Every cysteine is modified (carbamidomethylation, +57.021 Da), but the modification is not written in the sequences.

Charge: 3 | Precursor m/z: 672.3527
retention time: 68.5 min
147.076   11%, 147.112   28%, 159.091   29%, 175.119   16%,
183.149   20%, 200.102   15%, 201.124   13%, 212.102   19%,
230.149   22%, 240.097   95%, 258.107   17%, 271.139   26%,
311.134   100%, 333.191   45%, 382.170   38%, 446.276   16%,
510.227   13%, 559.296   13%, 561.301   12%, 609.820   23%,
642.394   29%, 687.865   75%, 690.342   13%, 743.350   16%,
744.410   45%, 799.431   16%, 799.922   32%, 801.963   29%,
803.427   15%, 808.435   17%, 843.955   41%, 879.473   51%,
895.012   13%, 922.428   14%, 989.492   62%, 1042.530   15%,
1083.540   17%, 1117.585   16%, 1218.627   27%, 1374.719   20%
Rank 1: EQAAQIGVTKGELEDIWK
Match confidence: confident, 99%
Elemental formula: C89H143N23O30 | Share of listed intensity explained: 83% | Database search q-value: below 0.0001 | From protein: D-3-phosphoglycerate dehydrogenase (100116297, A0A7M7G255) | Precursor neutral mass: 2014.036 Da | Order not shown by the fragments: E1-Q2, G7-V8, G11-E12
Ion assignments: y1 = 147.112 | imm W = 159.091 | internal-QA = 200.102 | internal-VT = 201.124 | internal-TK = 230.149 | b2-H2O = 240.097 | b2 = 258.107 | internal-QAA = 271.139 | b3-H2O = 311.134 | y2 = 333.191 | b4-H2O = 382.170 | y3 = 446.276 | b5-H2O = 510.227 | y9++ = 559.296 | y4 = 561.301 | y10++ = 609.820 | y12++ = 687.865 | y5 = 690.342 | y13++ = 744.410 | y14-H2O++ = 799.431 | y14-NH3++ = 799.922 | y6 = 803.427 | y14++ = 808.435 | y15++ = 843.955 | y16++ = 879.473 | y8 = 989.492 | y9 = 1117.585 | y10 = 1218.627 | y12 = 1374.719

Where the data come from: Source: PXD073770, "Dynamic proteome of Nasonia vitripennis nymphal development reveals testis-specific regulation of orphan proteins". Taxonomy: Nasonia vitripennis. Protease used: trypsin. What were the spectra measured on? Q Exactive HF.